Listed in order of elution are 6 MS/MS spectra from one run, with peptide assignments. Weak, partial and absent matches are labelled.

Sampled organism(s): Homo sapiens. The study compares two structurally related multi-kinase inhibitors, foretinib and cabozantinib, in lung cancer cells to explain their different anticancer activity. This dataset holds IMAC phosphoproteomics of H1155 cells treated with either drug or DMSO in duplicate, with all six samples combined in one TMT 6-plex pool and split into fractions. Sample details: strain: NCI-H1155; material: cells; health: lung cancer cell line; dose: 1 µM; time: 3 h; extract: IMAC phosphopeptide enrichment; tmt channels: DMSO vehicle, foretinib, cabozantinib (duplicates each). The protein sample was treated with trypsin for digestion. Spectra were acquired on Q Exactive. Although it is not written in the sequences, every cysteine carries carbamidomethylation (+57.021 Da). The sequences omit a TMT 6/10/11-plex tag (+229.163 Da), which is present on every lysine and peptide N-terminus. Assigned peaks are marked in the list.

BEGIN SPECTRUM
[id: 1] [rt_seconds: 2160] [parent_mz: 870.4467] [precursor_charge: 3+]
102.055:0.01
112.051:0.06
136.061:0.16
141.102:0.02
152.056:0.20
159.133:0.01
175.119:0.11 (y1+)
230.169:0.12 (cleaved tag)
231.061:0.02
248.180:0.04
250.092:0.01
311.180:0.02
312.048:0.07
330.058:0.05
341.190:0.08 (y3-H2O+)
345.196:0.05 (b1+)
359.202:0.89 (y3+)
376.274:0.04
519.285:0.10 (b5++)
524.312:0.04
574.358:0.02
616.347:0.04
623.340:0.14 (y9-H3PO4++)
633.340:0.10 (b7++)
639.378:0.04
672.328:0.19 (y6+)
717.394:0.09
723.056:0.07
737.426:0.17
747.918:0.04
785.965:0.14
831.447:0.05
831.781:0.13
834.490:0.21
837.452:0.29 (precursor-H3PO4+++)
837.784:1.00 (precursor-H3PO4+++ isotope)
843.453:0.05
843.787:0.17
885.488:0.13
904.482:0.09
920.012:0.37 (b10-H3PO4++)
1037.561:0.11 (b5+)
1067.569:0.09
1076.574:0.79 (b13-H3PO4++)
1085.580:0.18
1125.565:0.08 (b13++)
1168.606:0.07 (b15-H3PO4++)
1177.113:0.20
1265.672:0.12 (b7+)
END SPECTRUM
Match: DGKYDLDFKS(ph)PTDPSR as its M+1 isotope
Confidence: high, 85%
Lower-ranked matches: none found
Formula: C104[13C]12H182N24[15N]3O38P
Protein match: Gamma-enolase (ENO2, P09104)

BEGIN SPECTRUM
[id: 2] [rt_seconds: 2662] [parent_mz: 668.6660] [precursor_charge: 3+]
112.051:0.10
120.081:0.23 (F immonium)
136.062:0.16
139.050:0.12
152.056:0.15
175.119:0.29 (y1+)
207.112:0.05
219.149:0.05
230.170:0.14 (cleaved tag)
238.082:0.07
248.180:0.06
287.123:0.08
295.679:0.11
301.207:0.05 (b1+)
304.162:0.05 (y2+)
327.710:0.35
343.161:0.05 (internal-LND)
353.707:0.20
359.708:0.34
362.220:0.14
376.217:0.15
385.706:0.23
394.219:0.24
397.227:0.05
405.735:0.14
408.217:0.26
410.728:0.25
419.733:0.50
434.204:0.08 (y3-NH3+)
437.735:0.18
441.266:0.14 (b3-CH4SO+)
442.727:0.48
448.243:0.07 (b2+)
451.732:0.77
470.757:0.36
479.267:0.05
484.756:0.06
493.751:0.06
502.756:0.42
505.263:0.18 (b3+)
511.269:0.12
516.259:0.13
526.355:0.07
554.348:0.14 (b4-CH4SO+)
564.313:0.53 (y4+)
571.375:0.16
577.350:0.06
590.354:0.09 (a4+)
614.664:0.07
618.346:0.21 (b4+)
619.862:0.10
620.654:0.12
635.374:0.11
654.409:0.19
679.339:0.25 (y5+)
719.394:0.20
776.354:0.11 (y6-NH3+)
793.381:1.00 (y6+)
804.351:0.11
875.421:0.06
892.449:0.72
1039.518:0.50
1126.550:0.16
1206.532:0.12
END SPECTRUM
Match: AM(ox)GIMN(deam)SFLNDIFER
Confidence: low, 60%
Lower-ranked matches: AM(ox)GIMNSFLNDIFER as its M+1 isotope, very low, 30%

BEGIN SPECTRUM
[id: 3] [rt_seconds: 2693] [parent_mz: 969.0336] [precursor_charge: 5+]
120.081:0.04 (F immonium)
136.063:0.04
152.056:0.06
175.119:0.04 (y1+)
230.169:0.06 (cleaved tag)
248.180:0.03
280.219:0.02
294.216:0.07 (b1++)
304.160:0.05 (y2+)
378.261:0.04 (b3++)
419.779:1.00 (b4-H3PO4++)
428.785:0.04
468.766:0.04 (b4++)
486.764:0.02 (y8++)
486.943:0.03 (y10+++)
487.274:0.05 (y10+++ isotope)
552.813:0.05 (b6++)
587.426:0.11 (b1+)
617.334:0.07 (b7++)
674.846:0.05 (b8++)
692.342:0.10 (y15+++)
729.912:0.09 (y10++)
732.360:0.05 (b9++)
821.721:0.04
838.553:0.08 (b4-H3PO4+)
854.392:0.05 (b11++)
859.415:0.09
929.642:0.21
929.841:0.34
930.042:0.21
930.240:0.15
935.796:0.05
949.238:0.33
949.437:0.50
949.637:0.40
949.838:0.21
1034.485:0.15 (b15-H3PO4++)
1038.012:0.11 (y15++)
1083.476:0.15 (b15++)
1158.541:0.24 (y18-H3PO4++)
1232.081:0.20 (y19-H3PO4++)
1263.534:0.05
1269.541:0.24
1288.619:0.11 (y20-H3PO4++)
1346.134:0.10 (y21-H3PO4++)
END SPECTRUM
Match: KPAT(ph)PAEDDEDDDIDLFGS(ph)DNEEEDKEAAQLREER as its M+2 isotope
Confidence: very high, 99%
Lower-ranked matches: none found
Formula: C187[13C]12H313N48[15N]3O84P2
Protein match: Elongation factor 1-delta (EEF1D, P29692)

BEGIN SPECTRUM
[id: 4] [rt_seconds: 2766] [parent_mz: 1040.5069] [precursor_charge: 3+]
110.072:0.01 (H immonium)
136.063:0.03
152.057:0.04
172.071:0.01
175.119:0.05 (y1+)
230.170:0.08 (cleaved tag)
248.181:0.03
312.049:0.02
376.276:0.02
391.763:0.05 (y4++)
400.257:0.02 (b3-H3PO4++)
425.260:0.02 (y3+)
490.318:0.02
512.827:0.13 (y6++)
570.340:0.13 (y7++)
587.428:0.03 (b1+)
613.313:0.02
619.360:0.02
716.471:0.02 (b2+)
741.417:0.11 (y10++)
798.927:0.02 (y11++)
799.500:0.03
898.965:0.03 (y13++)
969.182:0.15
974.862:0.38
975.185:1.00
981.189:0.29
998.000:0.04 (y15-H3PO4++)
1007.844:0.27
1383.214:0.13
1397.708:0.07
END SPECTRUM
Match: KET(ph)ES(ph)EAEDNLDDLEKHLR as its M+1 isotope
Confidence: very high, 99%
Lower-ranked matches: none found
Formula: C117[13C]12H213N30[15N]3O51P2
Protein match: Serine/arginine repetitive matrix protein 1 (SRRM1, Q8IYB3)

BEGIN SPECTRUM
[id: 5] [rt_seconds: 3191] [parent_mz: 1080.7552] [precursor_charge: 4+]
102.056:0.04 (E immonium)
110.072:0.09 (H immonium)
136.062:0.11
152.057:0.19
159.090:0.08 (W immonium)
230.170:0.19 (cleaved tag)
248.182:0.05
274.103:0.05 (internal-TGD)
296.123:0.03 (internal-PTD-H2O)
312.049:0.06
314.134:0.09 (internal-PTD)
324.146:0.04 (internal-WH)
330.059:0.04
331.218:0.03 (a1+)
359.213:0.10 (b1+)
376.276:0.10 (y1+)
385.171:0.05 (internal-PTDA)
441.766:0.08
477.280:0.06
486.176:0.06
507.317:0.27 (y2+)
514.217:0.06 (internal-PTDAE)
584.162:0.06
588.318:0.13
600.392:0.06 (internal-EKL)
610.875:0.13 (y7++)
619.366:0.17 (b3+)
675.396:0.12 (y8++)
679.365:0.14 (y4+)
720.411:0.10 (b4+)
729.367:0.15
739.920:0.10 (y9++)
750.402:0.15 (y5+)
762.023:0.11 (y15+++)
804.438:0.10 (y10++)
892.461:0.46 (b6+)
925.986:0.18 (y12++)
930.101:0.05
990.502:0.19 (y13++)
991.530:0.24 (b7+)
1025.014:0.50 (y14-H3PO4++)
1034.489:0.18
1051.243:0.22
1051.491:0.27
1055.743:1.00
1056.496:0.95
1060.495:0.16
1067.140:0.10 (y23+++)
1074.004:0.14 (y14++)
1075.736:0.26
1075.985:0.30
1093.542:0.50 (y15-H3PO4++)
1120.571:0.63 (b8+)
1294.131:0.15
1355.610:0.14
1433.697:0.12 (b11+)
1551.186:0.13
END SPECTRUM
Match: EFITGDVEPTDAESEWHS(ph)ENEEEEKLAGDMK as its M+1 isotope
Confidence: very high, 98%
Lower-ranked matches: none found
Formula: C174[13C]12H284N40[15N]3O70PS
Protein match: Nucleosome assembly protein 1-like 4 (NAP1L4, Q99733)

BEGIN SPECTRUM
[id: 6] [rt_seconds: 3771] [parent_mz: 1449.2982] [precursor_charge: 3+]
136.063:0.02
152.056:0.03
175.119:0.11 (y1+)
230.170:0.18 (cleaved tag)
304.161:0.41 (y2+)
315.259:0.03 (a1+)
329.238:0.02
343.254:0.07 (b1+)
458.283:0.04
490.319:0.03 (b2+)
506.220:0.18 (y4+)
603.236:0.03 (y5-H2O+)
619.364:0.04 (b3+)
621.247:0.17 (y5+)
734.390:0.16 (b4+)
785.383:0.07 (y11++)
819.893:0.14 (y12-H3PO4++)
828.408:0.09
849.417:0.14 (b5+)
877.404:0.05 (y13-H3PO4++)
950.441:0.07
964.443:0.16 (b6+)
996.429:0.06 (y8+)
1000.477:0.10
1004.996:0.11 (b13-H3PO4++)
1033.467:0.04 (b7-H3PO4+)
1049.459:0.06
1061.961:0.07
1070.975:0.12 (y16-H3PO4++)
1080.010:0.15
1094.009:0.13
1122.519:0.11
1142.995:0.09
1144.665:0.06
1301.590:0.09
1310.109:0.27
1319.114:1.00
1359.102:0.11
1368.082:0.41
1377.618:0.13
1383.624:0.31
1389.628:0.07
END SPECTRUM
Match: LFEDDDS(ph)NEKLFDEEEDS(ph)SEKLFDDSDER as its M+1 isotope
Confidence: moderate, 75%
Lower-ranked matches: LFEDDDS(ph)NEKLFDEEEDSS(ph)EKLFDDSDER as its M+1 isotope, very low, 20%
Protein match: 17S U2 SnRNP complex component HTATSF1 (HTATSF1, O43719)